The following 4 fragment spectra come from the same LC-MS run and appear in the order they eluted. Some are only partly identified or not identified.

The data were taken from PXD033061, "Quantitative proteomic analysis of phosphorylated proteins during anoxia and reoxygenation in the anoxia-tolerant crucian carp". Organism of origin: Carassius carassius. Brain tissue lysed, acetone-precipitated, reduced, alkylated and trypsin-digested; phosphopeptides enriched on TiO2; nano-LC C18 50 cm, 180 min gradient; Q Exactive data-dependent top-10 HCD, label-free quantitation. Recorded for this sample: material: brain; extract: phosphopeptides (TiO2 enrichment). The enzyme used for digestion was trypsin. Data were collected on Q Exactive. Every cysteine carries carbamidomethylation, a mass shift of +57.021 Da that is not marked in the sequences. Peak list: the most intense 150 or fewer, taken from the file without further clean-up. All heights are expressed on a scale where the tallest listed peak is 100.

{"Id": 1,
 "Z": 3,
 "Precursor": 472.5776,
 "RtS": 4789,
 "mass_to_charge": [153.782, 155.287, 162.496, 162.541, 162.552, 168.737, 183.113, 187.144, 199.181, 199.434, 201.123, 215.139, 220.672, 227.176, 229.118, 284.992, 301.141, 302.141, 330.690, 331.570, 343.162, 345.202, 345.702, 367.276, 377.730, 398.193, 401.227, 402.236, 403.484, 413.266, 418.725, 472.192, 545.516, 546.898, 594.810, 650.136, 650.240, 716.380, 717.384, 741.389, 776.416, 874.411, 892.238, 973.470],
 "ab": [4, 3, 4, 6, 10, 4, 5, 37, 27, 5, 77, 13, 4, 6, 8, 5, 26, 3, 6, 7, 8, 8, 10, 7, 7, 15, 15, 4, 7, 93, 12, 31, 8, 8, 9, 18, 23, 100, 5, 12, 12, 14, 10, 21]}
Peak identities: 874.41: y7, 973.47: y8, 229.12: b2, 345.20: y6-H3PO4 2+, 776.42: y7-H3PO4, 201.12: a2
Top candidate: DLTIVSS(+79.97)PTKFK
Conf.: fair, 75%
Also possible: DLTIVSSPT(+79.97)KFK [speculative, 15%]

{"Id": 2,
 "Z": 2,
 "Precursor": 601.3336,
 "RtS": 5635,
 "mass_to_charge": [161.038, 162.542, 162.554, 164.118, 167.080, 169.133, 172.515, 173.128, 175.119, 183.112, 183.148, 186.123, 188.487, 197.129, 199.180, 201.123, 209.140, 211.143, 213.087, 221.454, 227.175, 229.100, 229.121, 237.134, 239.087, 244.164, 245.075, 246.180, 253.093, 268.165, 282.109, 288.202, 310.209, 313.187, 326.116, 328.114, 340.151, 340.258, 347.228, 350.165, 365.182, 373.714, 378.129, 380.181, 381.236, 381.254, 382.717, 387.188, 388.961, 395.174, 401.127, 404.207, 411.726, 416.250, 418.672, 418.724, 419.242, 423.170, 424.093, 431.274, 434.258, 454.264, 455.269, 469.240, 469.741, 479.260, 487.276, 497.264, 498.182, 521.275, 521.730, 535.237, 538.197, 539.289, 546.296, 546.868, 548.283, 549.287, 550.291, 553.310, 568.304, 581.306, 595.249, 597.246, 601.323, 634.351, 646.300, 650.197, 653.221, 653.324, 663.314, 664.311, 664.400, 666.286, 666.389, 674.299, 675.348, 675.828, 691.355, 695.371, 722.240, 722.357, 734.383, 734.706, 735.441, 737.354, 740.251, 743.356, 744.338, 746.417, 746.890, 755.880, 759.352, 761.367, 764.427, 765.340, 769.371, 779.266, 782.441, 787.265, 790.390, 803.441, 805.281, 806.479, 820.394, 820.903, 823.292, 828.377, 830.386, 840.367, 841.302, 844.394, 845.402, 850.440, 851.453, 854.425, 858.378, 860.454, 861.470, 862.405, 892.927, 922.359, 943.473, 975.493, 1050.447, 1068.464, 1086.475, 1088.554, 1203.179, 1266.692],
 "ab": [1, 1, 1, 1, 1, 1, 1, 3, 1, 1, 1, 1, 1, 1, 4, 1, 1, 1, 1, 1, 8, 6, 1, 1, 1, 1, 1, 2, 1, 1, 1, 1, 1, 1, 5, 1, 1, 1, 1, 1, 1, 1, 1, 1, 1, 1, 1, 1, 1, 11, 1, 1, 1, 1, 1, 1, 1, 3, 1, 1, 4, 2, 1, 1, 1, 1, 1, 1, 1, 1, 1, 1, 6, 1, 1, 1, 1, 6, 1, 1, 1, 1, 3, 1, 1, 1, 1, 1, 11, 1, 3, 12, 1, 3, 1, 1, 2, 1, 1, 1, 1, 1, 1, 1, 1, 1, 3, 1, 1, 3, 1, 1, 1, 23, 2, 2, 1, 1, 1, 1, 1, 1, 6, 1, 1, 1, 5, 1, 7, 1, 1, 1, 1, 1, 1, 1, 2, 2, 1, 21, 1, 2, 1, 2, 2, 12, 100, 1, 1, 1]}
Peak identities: 244.16: y2, 595.25: y5, 666.29: y6, 862.41: y8, 975.49: y9, 227.18: b2, 340.26: b3, 313.19: y3-H3PO4, 568.30: y6-H3PO4, 764.43: y8-H3PO4, 844.39: y8-H2O, 382.72: y8-H3PO4 2+, 199.18: a2, 845.40: y8-H2O 13C
Top candidate: ILLPVAPSS(+79.97)PK
Conf.: fair, 65%
Also possible: ILLPVAPS(+79.97)SPK [speculative, 25%]

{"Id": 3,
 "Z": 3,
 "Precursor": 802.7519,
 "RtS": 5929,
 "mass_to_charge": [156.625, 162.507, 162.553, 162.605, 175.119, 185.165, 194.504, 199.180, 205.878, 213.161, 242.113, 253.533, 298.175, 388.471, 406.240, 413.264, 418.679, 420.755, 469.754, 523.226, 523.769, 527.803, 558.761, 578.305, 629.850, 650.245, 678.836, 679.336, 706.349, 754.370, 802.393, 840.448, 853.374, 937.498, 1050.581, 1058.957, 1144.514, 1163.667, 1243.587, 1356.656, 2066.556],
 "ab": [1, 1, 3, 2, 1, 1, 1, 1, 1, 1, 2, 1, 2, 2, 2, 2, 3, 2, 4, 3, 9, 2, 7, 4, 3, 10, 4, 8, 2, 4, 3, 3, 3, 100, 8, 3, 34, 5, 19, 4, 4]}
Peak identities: 840.45: y8, 937.50: y9, 1050.58: y10, 1163.67: y11, 523.23: b10 2+, 1144.51: b11, 1243.59: b12, 1356.66: b13, 678.84: b13 2+, 578.31: b6-H3PO4, 523.77: b11-H3PO4 2+, 629.85: b13-H3PO4 2+, 185.17: internal-VL-CO, 213.16: internal-VL, 242.11: internal-PSG, 298.18: internal-LPS
Top candidate: SPRPAS(+79.97)PASNVVLLPSGSTVYVK
Conf.: tentative, 50%
Also possible: S(+79.97)PRPASPASNVVLLPSGSTVYVK [speculative, 35%]; SPRPASPAS(+79.97)NVVLLPSGSTVYVK [speculative, 5%]

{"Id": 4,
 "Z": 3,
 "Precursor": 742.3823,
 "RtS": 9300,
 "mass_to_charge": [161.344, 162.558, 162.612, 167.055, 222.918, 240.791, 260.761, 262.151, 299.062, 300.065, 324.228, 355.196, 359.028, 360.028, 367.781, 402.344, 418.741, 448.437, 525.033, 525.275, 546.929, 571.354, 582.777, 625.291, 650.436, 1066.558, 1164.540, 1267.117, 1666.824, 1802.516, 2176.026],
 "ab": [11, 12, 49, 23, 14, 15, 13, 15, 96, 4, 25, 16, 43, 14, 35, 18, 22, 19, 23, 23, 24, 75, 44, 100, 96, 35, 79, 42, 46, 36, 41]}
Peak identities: 262.15: y2, 571.35: y5, 1164.54: y10, 582.78: y10 2+, 625.29: b6, 1066.56: y10-H3PO4, 324.23: internal-PII
Top candidate: (-17.03)-QASLNQPIILPNQSS(+79.97)PVLSR
Conf.: tentative, 45%
Also possible: (-17.03)-QASLNQPIILPNQS(+79.97)SPVLSR [speculative, 15%]